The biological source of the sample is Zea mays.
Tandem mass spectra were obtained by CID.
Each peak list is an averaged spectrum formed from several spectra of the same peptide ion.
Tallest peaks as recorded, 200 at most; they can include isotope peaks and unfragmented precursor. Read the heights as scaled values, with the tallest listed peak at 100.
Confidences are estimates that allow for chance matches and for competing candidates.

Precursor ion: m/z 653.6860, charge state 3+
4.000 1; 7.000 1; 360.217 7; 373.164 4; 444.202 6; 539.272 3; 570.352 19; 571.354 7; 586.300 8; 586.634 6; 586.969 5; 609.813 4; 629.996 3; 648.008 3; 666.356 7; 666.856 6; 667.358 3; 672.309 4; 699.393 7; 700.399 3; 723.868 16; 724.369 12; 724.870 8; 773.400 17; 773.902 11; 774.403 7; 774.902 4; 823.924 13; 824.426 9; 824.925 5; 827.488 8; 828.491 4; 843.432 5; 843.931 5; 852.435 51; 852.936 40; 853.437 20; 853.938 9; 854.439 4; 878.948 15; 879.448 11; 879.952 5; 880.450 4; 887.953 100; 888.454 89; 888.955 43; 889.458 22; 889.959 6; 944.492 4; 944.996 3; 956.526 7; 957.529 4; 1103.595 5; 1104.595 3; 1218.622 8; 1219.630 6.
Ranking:
  ALAGTVDIDFEKEPIGVGK: 0.99
Chemical formula: C88H143N21O29 | Cleavages seen: 14 of 18
Peaks accounted for: y4 = 360.217, internal-GTVD = 373.164, y6 = 570.352, y6 iso1 = 571.354, y11++ = 609.813, y18+++ = 629.996, y12++ = 666.356, y12++ iso1 = 666.856, y12++ iso2 = 667.358, y7 = 699.393, y7 iso1 = 700.399, y13++ = 723.868, y13++ iso1 = 724.369, y13++ iso2 = 724.870, y14++ = 773.400, y14++ iso1 = 773.902, y14++ iso2 = 774.403, y14++ iso3 = 774.902, y15++ = 823.924, y15++ iso1 = 824.426, y15++ iso2 = 824.925, y8 = 827.488, y8 iso1 = 828.491, y16-H2O++ = 843.432, y16-H2O++ iso1 = 843.931, y16++ = 852.435, y16++ iso1 = 852.936, y16++ iso2 = 853.437, y16++ iso3 = 853.938, y17-H2O++ = 878.948, y17-H2O++ iso1 = 879.448, y17-H2O++ iso2 = 879.952, y17-H2O++ iso3 = 880.450, y17++ = 887.953, y17++ iso1 = 888.454, y17++ iso2 = 888.955, y17++ iso3 = 889.458, y18++ = 944.492, y18++ iso1 = 944.996, y9 = 956.526, y9 iso1 = 957.529, y10 = 1103.595, y10 iso1 = 1104.595, y11 = 1218.622, y11 iso1 = 1219.630